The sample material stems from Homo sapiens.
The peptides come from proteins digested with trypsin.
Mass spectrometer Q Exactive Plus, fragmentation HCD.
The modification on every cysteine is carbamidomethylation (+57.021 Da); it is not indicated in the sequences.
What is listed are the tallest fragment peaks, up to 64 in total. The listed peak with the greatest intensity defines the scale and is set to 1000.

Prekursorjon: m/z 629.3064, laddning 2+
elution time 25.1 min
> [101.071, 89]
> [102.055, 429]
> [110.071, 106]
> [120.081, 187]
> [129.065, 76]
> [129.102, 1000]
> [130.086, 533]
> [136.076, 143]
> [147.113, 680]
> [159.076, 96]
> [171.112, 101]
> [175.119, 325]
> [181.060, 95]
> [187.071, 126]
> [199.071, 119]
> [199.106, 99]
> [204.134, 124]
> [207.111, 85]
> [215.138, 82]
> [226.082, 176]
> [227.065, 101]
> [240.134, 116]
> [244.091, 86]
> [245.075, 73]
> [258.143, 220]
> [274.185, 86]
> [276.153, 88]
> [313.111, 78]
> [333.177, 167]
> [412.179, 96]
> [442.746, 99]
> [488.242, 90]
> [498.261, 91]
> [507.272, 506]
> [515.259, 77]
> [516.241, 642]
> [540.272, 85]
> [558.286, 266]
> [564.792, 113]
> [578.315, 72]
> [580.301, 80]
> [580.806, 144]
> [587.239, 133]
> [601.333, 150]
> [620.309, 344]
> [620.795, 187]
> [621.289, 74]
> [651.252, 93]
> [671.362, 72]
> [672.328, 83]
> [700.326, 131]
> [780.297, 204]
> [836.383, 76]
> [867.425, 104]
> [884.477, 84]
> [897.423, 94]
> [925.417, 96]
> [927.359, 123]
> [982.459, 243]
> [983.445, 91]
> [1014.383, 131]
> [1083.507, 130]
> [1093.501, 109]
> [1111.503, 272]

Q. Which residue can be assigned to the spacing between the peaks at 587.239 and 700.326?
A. The match is leucine or isoleucine (L/I): gap 113.087, residue mass 113.084.

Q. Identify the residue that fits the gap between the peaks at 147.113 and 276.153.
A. Gap of 129.040 observed, consistent with residue mass 129.043 for glutamate (E).

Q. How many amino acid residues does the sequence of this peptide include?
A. Residue count: 12.

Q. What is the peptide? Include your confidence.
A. EDEGRLPGAGEK
Est. probability: 0.99

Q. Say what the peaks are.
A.
129.102 y_1-H2O
147.113 y_1
130.086 y_1-NH3
507.272 y_10^2
102.055 a_1
620.309 precursor-H2O^2
1111.503 b_11
558.286 y_6
982.459 b_10
258.143 y_2-H2O
620.795 precursor-NH3^2
333.177 y_3
587.239 b_5
700.326 b_6
1083.507 a_11
187.071 int EG
564.792 y_11^2
1093.501 b_11-H2O
227.065 b_2-H2O
442.746 y_9^2
412.179 int PGAGE
159.076 int EG-CO
498.261 y_10-H2O^2
101.071 int GA-CO
276.153 y_2
540.272 y_6-H2O
672.328 a_6
129.065 int GA
836.383 b_8-H2O
245.075 b_2
671.362 y_7

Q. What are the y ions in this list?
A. y1, y2, y3, y6, y7, y9, y10 and y11.